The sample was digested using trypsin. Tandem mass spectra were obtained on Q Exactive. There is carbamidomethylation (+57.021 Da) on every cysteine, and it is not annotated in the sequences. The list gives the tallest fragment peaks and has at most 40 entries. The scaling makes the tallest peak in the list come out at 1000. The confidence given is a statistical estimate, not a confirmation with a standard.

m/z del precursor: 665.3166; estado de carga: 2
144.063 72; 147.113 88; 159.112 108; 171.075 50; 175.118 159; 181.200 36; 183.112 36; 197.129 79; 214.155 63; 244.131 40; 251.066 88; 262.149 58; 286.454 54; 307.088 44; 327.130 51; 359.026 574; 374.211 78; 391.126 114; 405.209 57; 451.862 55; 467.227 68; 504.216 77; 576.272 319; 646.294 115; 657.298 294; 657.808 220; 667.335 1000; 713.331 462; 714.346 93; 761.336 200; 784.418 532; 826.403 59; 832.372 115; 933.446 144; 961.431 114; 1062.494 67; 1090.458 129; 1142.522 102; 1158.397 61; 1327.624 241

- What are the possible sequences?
    M[Oxidation]QDLIHGQESR (confidence 98%)

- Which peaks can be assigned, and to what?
  175.118 y1 | 262.149 y2 | 576.272 y5 | 713.331 y6 | 826.403 y7 | 391.126 b3 | 504.216 b4 | 327.130 b3-CH4SO